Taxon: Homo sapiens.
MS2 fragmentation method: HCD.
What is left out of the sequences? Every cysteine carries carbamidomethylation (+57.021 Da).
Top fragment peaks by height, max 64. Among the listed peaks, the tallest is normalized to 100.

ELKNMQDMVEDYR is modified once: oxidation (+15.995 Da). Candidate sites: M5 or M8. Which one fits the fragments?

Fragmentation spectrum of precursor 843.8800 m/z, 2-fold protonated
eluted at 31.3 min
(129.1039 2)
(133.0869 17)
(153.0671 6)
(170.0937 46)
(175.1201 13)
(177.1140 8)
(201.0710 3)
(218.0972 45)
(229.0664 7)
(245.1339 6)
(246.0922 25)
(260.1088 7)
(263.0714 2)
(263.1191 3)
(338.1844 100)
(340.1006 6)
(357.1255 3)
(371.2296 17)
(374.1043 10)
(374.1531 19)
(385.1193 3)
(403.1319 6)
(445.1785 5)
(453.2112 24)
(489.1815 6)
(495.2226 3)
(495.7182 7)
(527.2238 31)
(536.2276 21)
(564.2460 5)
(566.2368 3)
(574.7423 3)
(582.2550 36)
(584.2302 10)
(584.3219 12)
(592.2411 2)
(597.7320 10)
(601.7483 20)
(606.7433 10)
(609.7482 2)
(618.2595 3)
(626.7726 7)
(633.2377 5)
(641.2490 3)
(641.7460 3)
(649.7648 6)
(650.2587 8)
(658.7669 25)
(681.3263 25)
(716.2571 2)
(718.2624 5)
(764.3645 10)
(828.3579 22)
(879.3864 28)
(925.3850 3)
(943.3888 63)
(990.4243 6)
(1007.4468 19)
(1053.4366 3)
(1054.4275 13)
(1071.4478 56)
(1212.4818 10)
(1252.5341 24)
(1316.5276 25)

Result: site M8, ELKNMQDM[Oxidation]VEDYR. The assignment to M8 agrees with y6 at 828.3579, y7 at 943.3888 and y8 at 1071.4478, while the assignment to M5 does not.

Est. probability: 99%
Fragment assignments:
175.1201  y1
338.1844  y2
453.2112  y3
582.2550  y4
681.3263  y5
828.3579  y6
943.3888  y7
1071.4478  y8
536.2276  y8^2
601.7483  y9^2
1316.5276  y10
658.7669  y10^2
371.2296  b3
564.2460  y4-H2O
764.3645  y6-CH4SO
879.3864  y7-CH4SO
925.3850  y7-H2O
1007.4468  y8-CH4SO
1053.4366  y8-H2O
1054.4275  y8-NH3
527.2238  y8-H2O^2
1252.5341  y10-CH4SO
626.7726  y10-CH4SO^2
649.7648  y10-H2O^2
650.2587  y10-NH3^2
218.0972  NM-CO internal
246.0922  NM internal
260.1088  MQ internal
263.0714  DM[Oxidation] internal
374.1531  NMQ internal
489.1815  NMQD internal